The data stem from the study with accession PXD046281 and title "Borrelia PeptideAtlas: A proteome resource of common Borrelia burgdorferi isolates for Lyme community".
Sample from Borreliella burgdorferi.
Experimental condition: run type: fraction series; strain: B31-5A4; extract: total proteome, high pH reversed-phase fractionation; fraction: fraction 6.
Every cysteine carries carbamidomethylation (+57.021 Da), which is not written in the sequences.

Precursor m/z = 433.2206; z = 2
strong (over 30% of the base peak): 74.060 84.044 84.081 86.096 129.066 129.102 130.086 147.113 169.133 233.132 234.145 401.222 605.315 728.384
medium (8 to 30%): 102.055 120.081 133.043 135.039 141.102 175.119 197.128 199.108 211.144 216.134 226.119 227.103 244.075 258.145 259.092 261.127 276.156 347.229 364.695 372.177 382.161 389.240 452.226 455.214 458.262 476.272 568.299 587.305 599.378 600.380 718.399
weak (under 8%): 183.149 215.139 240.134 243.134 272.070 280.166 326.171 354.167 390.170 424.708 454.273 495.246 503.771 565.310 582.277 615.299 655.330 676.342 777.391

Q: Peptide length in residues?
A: Number of residues: 7.

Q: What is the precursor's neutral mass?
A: From (m/z − 1.00728) × 2 we get 864.427 Da.

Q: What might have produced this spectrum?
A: M[Oxidation]LEEISK (confidence 99%)

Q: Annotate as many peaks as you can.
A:
84.044  imm. E-H2O
84.081  imm. K-NH3
86.096  imm. L/I
102.055  imm. E
129.102  y1-H2O+
130.086  y1-NH3+
147.113  y1+
197.128  b2-CH4SO+
216.134  y2-H2O+
233.132  a2+
234.145  y2+
261.127  b2+
326.171  b3-CH4SO+
347.229  y3+
354.167  internal-LEE-H2O
372.177  internal-LEE
390.170  b3+
401.222  p-CH4SO++
424.708  p-NH3++
455.214  b4-CH4SO+
458.262  y4-H2O+
476.272  y4+
568.299  b5-CH4SO+
587.305  y5-H2O+
605.315  y5+
655.330  b6-CH4SO+
718.399  y6+